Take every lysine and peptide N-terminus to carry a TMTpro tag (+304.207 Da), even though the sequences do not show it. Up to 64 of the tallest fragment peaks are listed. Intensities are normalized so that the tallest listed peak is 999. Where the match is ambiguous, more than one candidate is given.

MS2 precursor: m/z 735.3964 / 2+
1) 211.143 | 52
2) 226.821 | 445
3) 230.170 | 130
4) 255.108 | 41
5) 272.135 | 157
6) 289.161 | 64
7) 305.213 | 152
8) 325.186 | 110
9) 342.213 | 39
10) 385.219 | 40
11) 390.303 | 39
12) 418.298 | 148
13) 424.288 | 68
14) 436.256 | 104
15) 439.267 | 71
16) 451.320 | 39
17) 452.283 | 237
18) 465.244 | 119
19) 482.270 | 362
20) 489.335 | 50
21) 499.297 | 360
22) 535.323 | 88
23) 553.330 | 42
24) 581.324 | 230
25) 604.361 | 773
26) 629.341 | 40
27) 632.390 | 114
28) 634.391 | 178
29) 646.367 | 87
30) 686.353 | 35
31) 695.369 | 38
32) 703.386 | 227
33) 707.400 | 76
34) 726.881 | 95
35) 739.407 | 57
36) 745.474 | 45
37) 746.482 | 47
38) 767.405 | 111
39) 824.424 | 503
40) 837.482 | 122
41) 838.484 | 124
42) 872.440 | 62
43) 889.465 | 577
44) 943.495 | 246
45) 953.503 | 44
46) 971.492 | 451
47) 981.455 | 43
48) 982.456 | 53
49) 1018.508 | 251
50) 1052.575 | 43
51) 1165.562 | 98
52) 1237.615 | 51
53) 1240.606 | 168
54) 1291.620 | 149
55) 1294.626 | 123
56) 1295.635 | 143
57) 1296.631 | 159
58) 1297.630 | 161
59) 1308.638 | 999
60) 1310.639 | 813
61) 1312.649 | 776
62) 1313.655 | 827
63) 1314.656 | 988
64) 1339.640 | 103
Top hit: FEWGFPLNR (confident)
Molecular formula: C65[13C]7H101N15[15N]2O16 | Intensity explained: 34% | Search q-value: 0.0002 | Source protein: Outer membrane protein assembly factor BamA (Bd1493, Q6MMX9) | Location: 773-781 | Species: Bdellovibrio bacteriovorus | Precursor neutral mass: 1468.778 Da
Peaks accounted for: y7 (889.465); b4 (824.424); b5 (971.492); y4-NH3 (482.270); y4 (499.297); y8 (1018.508); a5 (943.495); b1 (452.283); b2 (581.324); y6 (703.386); y2-NH3 (272.135); intact tag (305.213); b3 (767.405); PLN internal (325.186); precursor-NH3^2 (726.881); y5 (646.367); a1 (424.288); y2 (289.161); y7-NH3 (872.440); a3 (739.407); a2 (553.330); y5-NH3 (629.341); y3-NH3 (385.219)

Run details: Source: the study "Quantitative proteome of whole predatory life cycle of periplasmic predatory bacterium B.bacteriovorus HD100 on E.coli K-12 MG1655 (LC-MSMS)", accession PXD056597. Biological source: Bdellovibrio bacteriovorus HD100. Recorded for this sample: strain: HD100 and K-12 MG1655; material: cell pellet; genotype: wild type; medium: Ca/HEPES buffer. The proteins had been digested by trypsin. Data acquired on Orbitrap Fusion Lumos.